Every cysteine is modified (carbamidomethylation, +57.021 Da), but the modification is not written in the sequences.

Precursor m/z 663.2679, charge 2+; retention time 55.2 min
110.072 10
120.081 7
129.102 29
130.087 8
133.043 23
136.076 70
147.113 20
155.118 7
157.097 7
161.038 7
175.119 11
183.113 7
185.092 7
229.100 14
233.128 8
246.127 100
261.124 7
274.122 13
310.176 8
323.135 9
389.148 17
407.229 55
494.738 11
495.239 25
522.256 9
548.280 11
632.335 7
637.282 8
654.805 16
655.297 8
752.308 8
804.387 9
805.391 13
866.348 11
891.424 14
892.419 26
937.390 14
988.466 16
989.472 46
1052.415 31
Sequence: CLDANDDDPYK
Certainty: near certain
Intensity explained: 60%; Residues whose order the peaks leave open: C1-L2
Matched peaks:
246.127: a_2
136.076: Y immonium
407.229: y_3
1052.415: y_9
129.102: y_1-H2O
133.043: a_1
147.113: y_1
389.148: b_3
937.390: y_8
274.122: b_2
866.348: y_7
522.256: y_4
233.128: int(PY-CO)
130.087: y_1-NH3
310.176: y_2
637.282: y_5
752.308: y_6
261.124: int(PY)

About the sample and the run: Source organism: Dreissena rostriformis bugensis. Digestion of the proteins employed trypsin. Acquisition was done on Q Exactive HF-X.